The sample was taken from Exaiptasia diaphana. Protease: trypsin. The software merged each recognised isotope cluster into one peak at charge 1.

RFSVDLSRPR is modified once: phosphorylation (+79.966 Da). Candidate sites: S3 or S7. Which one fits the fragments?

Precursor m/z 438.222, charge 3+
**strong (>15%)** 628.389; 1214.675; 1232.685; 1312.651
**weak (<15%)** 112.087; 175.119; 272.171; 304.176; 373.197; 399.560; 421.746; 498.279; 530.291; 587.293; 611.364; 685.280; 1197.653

The peptide is RFS(+79.97)VDLSRPR; the site is S3. Evidence: y7^2 at 421.746 and y5 at 628.389. Fits S3. Does not fit S7.

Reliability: 99%
Peak identities: 112.087 is immonium R-NH3, 175.119 is y1, 272.171 is y2, 304.176 is b2, 373.197 is b3-H3PO4, 421.746 is y7^2, 498.279 is y4-NH3, 587.293 is b5-H3PO4, 611.364 is y5-NH3, 628.389 is y5, 1312.651 is prec